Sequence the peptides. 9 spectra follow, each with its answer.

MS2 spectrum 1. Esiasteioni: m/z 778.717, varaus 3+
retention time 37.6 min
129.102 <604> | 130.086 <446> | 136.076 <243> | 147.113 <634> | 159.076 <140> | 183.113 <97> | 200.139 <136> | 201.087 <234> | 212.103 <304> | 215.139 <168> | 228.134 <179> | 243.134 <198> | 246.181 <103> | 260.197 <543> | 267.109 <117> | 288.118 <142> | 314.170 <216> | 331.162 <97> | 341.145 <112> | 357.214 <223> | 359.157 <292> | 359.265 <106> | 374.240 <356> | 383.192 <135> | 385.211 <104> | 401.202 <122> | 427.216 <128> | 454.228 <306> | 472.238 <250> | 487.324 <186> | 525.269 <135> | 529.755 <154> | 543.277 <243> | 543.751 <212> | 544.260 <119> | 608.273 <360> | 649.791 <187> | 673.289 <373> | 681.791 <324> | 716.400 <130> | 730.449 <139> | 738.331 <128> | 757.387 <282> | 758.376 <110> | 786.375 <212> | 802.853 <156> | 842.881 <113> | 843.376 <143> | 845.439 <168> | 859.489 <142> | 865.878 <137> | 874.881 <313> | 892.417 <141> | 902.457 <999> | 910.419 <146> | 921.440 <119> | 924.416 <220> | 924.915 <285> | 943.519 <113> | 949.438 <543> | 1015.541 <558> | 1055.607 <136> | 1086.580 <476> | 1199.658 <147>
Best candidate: TREGNDLYHEM(ox)IESGVINLK (99%)
Chemical formula: C99H160N28O35S
Calculated monoisotopic mass: 2333.1322 Da
Share of listed intensity explained: 49%
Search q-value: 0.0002
Matched peaks: 147.113 is y1 | 129.102 is y1-H2O | 260.197 is y2 | 949.438 is b8 | 130.086 is y1-NH3 | 673.289 is b6 | 608.273 is b10^2+ | 374.240 is y3 | 681.791 is b11^2+ | 874.881 is b15^2+ | 924.915 is b16^2+ 13C | 757.387 is parent-CH4SO^3+ | 136.076 is Y immonium | 357.214 is y3-NH3 | 924.416 is b16^2+ | 543.751 is b9^2+ | 786.375 is b7 | 487.324 is y4 | 802.853 is b13^2+ | 859.489 is y8 | 730.449 is y7 | 865.878 is b15-H2O^2+ | 1055.607 is y10-CH4SO | 738.331 is b12^2+ | 921.440 is a8 | 758.376 is a7

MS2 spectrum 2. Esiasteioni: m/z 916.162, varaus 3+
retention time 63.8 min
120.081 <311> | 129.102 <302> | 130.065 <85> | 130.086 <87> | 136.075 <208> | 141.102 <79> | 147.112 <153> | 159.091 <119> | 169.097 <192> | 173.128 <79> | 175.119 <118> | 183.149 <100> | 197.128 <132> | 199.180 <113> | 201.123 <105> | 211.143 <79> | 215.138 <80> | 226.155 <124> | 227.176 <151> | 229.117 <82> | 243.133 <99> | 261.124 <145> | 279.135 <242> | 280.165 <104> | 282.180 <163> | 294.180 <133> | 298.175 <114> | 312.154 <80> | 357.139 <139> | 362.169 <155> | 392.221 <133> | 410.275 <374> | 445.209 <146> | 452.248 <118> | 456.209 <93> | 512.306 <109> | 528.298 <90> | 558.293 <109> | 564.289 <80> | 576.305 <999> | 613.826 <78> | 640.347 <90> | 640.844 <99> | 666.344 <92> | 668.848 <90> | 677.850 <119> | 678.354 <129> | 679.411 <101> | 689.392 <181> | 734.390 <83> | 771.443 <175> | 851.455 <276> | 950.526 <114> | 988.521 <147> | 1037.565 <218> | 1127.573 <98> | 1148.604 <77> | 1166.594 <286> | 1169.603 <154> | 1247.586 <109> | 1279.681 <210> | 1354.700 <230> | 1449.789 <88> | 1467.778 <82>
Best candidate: KPALPYTPGSDVAGIIESVGDKVSAFK (99%)
Chemical formula: C125H200N30O39
Calculated monoisotopic mass: 2745.4589 Da
Share of listed intensity explained: 67%
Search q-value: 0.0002
Matched peaks: 410.275 is b4 | 120.081 is F immonium | 129.102 is y1-H2O | 1166.594 is y11 | 851.455 is y8 | 1354.700 is b14 | 1037.565 is y10 | 1279.681 is y12 | 136.075 is Y immonium | 169.097 is internal-PA | 771.443 is b7 | 282.180 is internal-PAL | 362.169 is internal-PYT | 147.112 is y1 | 227.176 is internal-II | 988.521 is y20^2+ | 261.124 is internal-PY | 357.139 is internal-PGSD | 294.180 is y2 | 197.128 is b4-NH3^2+ | 678.354 is b14^2+ 13C | 226.155 is b2 | 677.850 is b14^2+ | 452.248 is y4 | 950.526 is y9 | 199.180 is internal-II-CO | 280.165 is b3-NH3 | 679.411 is y6 | 183.149 is internal-LP-CO | 640.844 is y12^2+ 13C | 243.133 is internal-IE | 1127.573 is b11 | 456.209 is internal-PGSDV | 668.848 is b14-H2O^2+ | 640.347 is y12^2+ | 1449.789 is y14 | 130.086 is y1-NH3 | 734.390 is b15^2+ | 1467.778 is b15 | 215.138 is internal-IE-CO | 564.289 is b11^2+ | 211.143 is internal-LP | 141.102 is internal-PA-CO | 613.826 is b12^2+ | 1148.604 is y11-H2O

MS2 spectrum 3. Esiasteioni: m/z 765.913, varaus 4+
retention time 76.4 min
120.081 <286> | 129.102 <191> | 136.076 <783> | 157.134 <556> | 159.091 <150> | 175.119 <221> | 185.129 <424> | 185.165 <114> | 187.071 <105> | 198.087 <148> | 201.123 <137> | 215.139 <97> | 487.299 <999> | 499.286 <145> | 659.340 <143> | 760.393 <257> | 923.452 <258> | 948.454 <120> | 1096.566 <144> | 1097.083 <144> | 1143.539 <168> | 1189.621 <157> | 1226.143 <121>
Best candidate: IASGLGLAWIIGRVLYAYGYYTGDPSKR (90%)
Chemical formula: C144H218N36O38
Calculated monoisotopic mass: 3059.6233 Da
Share of listed intensity explained: 75%
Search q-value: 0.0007
Matched peaks: 487.299 is y4 | 136.076 is Y immonium | 157.134 is a2 | 185.129 is b2 | 923.452 is y8 | 760.393 is y7 | 175.119 is y1 | 1143.539 is y10 | 1189.621 is y20^2+ | 159.091 is W immonium | 499.286 is b6 | 1096.566 is y19^2+ | 659.340 is y6

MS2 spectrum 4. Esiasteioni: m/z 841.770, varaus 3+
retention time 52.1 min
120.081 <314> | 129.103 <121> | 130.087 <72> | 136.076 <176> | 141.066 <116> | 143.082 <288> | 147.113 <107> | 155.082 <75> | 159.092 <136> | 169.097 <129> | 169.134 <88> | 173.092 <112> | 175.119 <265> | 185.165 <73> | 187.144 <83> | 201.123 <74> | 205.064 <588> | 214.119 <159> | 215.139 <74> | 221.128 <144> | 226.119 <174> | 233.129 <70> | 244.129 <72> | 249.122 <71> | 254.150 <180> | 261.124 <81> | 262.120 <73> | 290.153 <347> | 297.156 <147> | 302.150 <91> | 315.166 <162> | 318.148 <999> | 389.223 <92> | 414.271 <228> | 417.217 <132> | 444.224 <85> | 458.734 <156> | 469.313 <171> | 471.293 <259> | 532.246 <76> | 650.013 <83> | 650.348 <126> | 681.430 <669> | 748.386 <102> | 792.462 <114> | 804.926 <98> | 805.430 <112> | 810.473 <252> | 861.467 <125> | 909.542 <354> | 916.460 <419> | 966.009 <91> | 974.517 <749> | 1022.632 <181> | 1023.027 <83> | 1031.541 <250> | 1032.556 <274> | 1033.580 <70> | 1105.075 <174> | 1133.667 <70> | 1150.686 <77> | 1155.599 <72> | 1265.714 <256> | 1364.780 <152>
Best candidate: AAATFNPELITHILDGSPENTRR (90%)
Chemical formula: C109H175N33O36
Calculated monoisotopic mass: 2522.2877 Da
Share of listed intensity explained: 35%
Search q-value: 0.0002
Matched peaks: 974.517 is y17^2+ | 916.460 is y8 | 120.081 is F immonium | 143.082 is b2 | 175.119 is y1 | 1031.541 is y18^2+ | 226.119 is internal-AAT-H2O | 1105.075 is y19^2+ | 315.166 is b4 | 214.119 is b3 | 458.734 is y8^2+ | 297.156 is b4-H2O | 861.467 is y15^2+ | 805.430 is y14^2+ 13C | 748.386 is y13^2+ | 804.926 is y14^2+ | 966.009 is y17-NH3^2+ | 444.224 is b5-H2O | 1023.027 is y18-NH3^2+ | 1155.599 is y20^2+ | 244.129 is internal-AAT

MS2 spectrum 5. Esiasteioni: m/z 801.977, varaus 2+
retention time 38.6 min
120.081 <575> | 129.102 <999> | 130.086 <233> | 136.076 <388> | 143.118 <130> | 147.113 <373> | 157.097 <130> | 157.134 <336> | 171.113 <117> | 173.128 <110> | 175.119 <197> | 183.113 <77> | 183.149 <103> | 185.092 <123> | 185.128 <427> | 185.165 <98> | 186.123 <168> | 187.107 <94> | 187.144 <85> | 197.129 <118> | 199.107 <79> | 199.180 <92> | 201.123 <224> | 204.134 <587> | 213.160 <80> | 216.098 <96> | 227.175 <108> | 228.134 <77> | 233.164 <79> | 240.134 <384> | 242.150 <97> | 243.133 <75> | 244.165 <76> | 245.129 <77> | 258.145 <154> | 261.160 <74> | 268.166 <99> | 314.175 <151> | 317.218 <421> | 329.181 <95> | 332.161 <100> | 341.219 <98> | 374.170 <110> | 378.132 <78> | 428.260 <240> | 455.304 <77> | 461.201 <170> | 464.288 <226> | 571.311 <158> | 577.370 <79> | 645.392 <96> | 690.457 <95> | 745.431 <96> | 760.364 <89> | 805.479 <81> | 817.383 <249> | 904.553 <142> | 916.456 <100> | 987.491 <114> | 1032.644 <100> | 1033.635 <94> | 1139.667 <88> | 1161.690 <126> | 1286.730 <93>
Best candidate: LAEKEKVDLLFLGK (99%)
Chemical formula: C75H127N17O21
Calculated monoisotopic mass: 1601.9392 Da
Share of listed intensity explained: 64%
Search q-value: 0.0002
Matched peaks: 129.102 is y1-H2O | 204.134 is y2 | 120.081 is F immonium | 185.128 is b2 | 317.218 is y3 | 240.134 is internal-EK-H2O | 147.113 is y1 | 157.134 is a2 | 130.086 is y1-NH3 | 464.288 is y4 | 186.123 is y2-H2O | 571.311 is b5 | 258.145 is internal-EK | 314.175 is b3 | 904.553 is y8 | 143.118 is internal-LG-CO | 1161.690 is y10 | 171.113 is internal-LG | 227.175 is internal-LL | 1032.644 is y9 | 745.431 is y13^2+ | 645.392 is y11^2+ | 690.457 is y6 | 329.181 is internal-AEK | 187.107 is y2-NH3 | 1286.730 is b11 | 199.180 is internal-LL-CO | 1139.667 is b10 | 805.479 is y7 | 233.164 is internal-LF-CO | 577.370 is y5 | 261.160 is internal-LF

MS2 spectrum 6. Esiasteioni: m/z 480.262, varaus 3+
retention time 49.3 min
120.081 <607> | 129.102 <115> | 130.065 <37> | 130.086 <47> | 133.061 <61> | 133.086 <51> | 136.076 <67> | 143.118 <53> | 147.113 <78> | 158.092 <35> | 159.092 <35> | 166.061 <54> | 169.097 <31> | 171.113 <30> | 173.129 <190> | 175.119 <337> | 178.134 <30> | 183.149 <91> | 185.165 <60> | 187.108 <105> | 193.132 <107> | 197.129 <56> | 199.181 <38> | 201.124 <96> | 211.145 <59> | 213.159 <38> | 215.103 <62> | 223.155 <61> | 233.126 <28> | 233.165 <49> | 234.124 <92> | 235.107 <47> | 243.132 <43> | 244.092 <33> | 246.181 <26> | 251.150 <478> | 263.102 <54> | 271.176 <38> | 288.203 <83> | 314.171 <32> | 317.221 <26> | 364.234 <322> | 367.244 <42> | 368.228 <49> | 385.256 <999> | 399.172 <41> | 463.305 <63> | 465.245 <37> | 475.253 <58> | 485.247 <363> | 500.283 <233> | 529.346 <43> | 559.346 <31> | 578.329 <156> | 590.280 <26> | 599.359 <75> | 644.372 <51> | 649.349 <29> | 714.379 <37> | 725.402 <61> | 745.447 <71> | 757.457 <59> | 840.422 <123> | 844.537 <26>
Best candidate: LHIVDFDVDPLR (99%)
Chemical formula: C66H103N17O19
Calculated monoisotopic mass: 1437.7616 Da
Share of listed intensity explained: 67%
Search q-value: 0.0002
Matched peaks: 385.256 is y3 | 120.081 is F immonium | 251.150 is b2 | 175.119 is y1 | 364.234 is b3 | 500.283 is y4 | 578.329 is b5 | 840.422 is b7 | 193.132 is y3^2+ | 187.108 is internal-VD-CO | 183.149 is internal-PL-CO | 288.203 is y2 | 463.305 is b4 | 215.103 is internal-VD | 725.402 is b6 | 223.155 is a2 | 185.165 is internal-IV-CO | 211.145 is internal-PL | 475.253 is internal-IVDF | 263.102 is internal-DF | 368.228 is y3-NH3 | 235.107 is internal-DF-CO | 367.244 is y3-H2O | 213.159 is internal-IV | 271.176 is y2-NH3 | 465.245 is internal-HIVD | 714.379 is y6 | 158.092 is y1-NH3

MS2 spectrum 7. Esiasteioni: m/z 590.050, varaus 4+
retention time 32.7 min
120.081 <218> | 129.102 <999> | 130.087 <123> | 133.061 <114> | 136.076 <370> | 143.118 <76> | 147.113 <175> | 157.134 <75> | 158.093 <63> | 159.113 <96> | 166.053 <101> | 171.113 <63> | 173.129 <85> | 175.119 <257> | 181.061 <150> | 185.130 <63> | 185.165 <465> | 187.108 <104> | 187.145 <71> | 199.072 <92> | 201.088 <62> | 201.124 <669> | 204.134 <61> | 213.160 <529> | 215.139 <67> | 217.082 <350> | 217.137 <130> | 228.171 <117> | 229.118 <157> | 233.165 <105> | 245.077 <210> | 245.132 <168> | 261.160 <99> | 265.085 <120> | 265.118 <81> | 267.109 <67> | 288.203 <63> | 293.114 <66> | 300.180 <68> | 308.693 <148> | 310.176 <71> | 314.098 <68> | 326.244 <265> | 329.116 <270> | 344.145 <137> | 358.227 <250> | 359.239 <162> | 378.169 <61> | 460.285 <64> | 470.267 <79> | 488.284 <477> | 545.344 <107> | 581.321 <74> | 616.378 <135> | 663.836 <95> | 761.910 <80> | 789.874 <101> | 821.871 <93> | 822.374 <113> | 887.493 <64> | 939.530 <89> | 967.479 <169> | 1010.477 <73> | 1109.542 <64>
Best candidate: LGLM(ox)RDDTLHETEDVKEAIR (90%)
Chemical formula: C98H165N29O36S
Calculated monoisotopic mass: 2356.1693 Da
Share of listed intensity explained: 22%
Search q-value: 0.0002
Matched peaks: 488.284 is y4 | 175.119 is y1 | 358.227 is y6^2+ | 359.239 is y3 | 308.693 is y5^2+ | 344.145 is internal-EDV | 616.378 is y5 | 822.374 is b14^2+ 13C | 663.836 is y11^2+ | 821.871 is b14^2+ | 470.267 is y4-H2O | 143.118 is a2 | 300.180 is y5-NH3^2+ | 158.093 is y1-NH3 | 288.203 is y2 | 171.113 is b2

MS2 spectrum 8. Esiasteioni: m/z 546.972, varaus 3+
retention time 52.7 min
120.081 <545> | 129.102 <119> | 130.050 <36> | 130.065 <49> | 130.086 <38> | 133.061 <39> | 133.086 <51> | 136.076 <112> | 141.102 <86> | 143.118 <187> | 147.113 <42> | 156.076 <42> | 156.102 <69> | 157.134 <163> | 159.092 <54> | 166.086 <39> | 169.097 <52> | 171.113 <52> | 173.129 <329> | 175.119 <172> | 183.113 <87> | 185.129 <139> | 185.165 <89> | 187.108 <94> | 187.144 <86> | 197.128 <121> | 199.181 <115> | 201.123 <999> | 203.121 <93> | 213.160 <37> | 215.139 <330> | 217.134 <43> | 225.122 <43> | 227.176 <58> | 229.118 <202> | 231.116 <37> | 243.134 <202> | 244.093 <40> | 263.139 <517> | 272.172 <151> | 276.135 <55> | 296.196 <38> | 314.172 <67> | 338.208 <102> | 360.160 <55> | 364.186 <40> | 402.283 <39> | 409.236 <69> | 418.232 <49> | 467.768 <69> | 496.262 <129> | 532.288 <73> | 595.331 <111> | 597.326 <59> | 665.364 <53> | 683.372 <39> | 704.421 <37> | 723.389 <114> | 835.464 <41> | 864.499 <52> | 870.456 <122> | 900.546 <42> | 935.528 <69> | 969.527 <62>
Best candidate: ELLALEVFQVSHPR via the M+1 peak (90%)
Chemical formula: C75H120N20O21
Calculated monoisotopic mass: 1636.8937 Da
Share of listed intensity explained: 30%
Matched peaks: 120.081 is F immonium | 215.139 is a2 | 243.134 is b2 | 175.119 is y1 | 272.172 is y2 | 496.262 is y4 | 870.456 is y7 | 723.389 is y6 | 595.331 is y5 | 338.208 is b3-H2O | 314.172 is internal-ALE | 969.527 is y8 | 597.326 is y10-H2O^2+ | 225.122 is b2-H2O

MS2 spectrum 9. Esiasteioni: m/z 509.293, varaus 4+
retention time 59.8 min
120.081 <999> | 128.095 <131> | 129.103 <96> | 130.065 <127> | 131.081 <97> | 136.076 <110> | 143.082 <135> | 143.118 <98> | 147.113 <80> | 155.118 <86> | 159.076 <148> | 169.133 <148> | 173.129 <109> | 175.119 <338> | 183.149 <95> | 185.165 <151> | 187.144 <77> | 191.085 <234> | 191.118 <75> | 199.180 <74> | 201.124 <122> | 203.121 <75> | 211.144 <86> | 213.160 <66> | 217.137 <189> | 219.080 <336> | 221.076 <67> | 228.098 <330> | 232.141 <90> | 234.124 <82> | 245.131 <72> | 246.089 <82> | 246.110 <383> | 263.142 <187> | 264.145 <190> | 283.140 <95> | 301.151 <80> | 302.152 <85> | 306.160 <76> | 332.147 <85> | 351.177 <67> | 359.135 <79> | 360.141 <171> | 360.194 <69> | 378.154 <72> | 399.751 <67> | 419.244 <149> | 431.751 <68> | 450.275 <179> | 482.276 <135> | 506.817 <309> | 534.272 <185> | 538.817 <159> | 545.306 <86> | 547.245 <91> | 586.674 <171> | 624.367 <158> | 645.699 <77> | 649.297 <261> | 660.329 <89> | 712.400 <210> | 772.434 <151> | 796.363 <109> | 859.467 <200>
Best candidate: VLDRLDFVLTSLM(ox)ALRR (99%)
Chemical formula: C90H156N26O25S
Calculated monoisotopic mass: 2033.1456 Da
Share of listed intensity explained: 31%
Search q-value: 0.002
Matched peaks: 120.081 is F immonium | 175.119 is y1 | 506.817 is y9-CH4SO^2+ | 712.400 is b6 | 859.467 is b7 | 450.275 is y8-CH4SO^2+ | 538.817 is y9^2+ | 185.165 is a2 | 482.276 is y8^2+ | 645.699 is y16^3+ | 431.751 is y7^2+ | 399.751 is y7-CH4SO^2+ | 213.160 is b2

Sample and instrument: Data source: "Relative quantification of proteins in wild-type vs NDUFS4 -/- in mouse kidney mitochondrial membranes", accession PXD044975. Sample species: Mus musculus. The protease here was trypsin. Fragmentation by HCD; spectra measured on Q Exactive HF.